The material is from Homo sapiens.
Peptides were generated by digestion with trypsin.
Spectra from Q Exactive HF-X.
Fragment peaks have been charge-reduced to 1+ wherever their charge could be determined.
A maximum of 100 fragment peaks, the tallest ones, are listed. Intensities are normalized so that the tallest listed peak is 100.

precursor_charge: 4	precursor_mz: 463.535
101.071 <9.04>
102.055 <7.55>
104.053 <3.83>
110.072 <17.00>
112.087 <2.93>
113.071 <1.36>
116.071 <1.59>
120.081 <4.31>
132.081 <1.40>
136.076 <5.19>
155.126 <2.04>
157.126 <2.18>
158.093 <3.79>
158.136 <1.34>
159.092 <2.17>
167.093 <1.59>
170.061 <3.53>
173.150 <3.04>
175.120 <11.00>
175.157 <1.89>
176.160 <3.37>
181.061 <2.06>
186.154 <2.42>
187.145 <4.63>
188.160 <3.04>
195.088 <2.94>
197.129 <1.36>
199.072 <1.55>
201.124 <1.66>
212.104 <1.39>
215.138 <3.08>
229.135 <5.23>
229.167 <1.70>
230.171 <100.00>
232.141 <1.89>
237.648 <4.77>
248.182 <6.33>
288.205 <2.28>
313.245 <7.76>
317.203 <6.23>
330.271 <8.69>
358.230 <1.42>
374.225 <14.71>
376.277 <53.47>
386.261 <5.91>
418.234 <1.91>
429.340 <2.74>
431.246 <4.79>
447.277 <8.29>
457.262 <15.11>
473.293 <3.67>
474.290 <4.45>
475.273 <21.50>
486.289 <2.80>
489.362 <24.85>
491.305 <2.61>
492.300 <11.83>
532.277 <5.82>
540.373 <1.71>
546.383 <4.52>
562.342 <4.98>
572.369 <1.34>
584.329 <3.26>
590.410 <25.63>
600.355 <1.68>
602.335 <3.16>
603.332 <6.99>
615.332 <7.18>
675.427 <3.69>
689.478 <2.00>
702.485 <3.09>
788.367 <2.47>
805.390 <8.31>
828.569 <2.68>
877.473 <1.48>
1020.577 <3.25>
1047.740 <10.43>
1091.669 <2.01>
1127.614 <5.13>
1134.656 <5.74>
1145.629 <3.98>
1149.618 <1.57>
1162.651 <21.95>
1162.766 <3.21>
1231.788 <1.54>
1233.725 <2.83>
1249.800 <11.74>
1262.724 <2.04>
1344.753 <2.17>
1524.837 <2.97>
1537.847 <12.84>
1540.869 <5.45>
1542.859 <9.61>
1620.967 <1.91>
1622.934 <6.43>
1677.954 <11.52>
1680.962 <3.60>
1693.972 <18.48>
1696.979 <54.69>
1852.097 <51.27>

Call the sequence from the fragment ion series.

From precursor m/z 463.535 and charge 4+, the neutral mass comes to 1850.111 Da.

For the y series, read from the C-terminus and start from water plus a proton (19.018):
y1 376.277: +357.259 = K(+229.16)
y2 489.362: +113.085 = L/I
y3 590.410: +101.048 = T
y4 689.478: +99.068 = V
From the last y ion up to MH+: 1161.64 = residues not identified by this step

b-ion series, N-terminus onward, starting at 1.007 (a proton):
b1 317.203: +316.196 = S with the terminal +229.16
b2 374.225: +57.022 = G
b3 475.273: +101.048 = T
b4 603.332: +128.059 = Q
b6 805.390: +202.058 = a gap, perhaps A + M, or D + S
b7 1162.651: +357.261 = K(+229.16)

These singly charged ions give only part of the sequence: [+229.1629]-SGTQ[202.058 Da]K[+229.1629]VTLK[+229.1629]. L stands for leucine or isoleucine, which have the same mass.

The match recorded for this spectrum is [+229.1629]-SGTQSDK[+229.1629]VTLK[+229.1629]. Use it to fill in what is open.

SD weighs 202.059, for the gap of 202.058.
Calculated mass 1850.108 Da; observed 1850.111 Da.

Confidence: high, 99%
Assignments:
y_1	376.277
y_2	489.362
y_3	590.410
y_4	689.478
b_1	317.203
b_2	374.225
b_3	475.273
b_4	603.332
b_6	805.390
b_7	1162.651
b_3-18	457.262
b_6-17	788.367
b_7-17	1145.629
b_9-18	1344.753
a_3	447.277
a_7	1134.656
imm. Q	101.071
whole tag	230.171